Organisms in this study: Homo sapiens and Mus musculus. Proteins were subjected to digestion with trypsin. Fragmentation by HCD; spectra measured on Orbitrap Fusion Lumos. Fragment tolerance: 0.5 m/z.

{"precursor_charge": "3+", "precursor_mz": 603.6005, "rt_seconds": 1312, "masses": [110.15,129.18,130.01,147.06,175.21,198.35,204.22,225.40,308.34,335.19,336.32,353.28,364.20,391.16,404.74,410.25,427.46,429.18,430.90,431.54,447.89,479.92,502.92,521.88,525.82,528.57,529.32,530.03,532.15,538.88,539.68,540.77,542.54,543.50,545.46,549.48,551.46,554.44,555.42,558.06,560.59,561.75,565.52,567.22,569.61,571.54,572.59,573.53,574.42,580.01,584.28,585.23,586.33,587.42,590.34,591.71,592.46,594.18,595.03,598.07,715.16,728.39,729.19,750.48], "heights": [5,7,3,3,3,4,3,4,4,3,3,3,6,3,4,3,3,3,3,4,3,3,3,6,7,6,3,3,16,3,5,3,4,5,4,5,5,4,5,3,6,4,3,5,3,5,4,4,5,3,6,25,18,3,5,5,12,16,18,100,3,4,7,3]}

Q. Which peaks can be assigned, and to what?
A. {"147.06": "y1+ +K", "204.22": "y2+ +G", "364.20": "y3+ +C(+57.02)", "590.34": "y5+ +PE", "592.46": "y10++", "532.15": "y14+++", "353.28": "b3+ +QSH", "110.15": "immonium H"}

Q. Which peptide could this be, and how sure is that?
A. QSHSGEKPHAC(+57.02)PEC(+57.02)GK
How sure: 99%
Not ruled out: none in contention

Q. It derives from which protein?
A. Zinc finger protein 444 (ZNF444, Q8N0Y2, Homo sapiens), residues 199 to 214 (not unique: other genes encoding it, 1).